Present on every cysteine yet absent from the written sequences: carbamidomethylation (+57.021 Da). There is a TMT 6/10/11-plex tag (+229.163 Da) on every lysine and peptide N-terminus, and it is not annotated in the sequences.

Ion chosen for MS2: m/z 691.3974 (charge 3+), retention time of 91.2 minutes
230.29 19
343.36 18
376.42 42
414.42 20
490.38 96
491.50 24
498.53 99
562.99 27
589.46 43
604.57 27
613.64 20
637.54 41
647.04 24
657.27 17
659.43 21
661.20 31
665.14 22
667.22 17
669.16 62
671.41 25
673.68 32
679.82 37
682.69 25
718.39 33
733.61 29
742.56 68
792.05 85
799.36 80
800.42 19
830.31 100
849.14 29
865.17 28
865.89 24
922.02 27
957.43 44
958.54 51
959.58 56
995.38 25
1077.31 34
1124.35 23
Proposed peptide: ILSQQPVETEEVNK
Certainty: probable, 90%
Formula: C85[13C]8H156N20[15N]2O30; Calculated mass: 2071.1567 Da; Matched intensity: 62%; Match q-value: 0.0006; Source protein: Zinc finger protein Rlf (RLF, Q13129); Protein positions: 192-205; Measured neutral mass: 2071.170 Da
Marked peaks: 376.42: y1, 490.38: y2, 589.46: y3, 718.39: y4, 1077.31: y7, 637.54: y9^2, 865.89: y13^2, 343.36: b1, 671.41: b4, 799.36: b5, 995.38: b7, 498.53: b7^2, 562.99: b8^2, 613.64: b9^2, 742.56: b11^2, 792.05: b12^2, 849.14: b13^2, 604.57: b9-H2O^2, 669.16: b10-H2O^2, 733.61: b11-H2O^2, 491.50: y2 isotope, 800.42: b5 isotope

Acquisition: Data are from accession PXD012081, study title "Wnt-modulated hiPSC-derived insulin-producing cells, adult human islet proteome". The sample originates from Homo sapiens. Experimental condition: run type: fraction series; material: hiPSC-derived pancreatic endocrine cells and adult pancreatic islets (mixed in TMT pool); extract: basic pH reversed-phase peptide fraction. The peptides result from digestion with trypsin. The mass spectrometer used was Orbitrap Fusion, with CID as the fragmentation method. Low-resolution MS/MS; allow 0.5 m/z on fragment masses.